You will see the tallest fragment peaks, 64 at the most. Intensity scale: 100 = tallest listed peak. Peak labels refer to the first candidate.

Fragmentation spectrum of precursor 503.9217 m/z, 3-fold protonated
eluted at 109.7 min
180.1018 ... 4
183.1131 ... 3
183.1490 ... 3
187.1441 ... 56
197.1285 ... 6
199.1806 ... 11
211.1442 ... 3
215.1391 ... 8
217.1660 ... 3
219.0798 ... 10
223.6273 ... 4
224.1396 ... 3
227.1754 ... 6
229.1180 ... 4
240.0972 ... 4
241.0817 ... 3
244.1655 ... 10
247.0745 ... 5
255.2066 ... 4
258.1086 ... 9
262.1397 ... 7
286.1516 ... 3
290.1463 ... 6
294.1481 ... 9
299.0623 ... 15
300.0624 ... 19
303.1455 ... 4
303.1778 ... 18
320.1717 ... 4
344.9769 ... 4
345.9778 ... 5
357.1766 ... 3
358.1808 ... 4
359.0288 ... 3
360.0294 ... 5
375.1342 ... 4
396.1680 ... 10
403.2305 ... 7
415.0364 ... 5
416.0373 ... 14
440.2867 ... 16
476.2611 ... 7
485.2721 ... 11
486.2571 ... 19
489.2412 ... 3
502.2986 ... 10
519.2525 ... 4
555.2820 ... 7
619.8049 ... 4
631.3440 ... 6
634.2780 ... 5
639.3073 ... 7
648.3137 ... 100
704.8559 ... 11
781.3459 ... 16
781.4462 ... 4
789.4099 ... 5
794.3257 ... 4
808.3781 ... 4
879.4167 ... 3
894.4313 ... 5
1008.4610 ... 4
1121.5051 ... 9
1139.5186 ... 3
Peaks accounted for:
  290.1463 y2 +DR
  403.2305 y3 +L
  502.2986 y4 +V
  631.3440 y5 +E
  789.4099 y7 +SA
  619.8049 y11(2+)
  648.3137 y12(2+) +G
  704.8559 y13(2+) +L
  215.1391 b2 +TL
  808.3781 b8
  879.4167 b9 +A
  1008.4610 b10 +E
  485.2721 y4-NH3
  639.3073 y12-H2O(2+)
  197.1285 b2-H2O
  187.1441 a2
  244.1655 a3
  229.1180 int. EV
Best hit: TLGENIASAEVLDR plus a sodium ion in place of a proton (+21.982 Da), site not determined
Estimated confidence: 0.90
Protein match: Dihydroxy-acid dehydratase (ilvD, Q8KER4); Organism: Chlorobaculum tepidum

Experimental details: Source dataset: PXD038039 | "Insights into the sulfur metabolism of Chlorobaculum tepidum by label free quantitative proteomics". Organism: Chlorobaculum tepidum TLS. Conditions of this sample: material: whole cell lysate; time: 20 hours post incubation. The peptides result from digestion with trypsin. The experiment used HCD for fragmentation.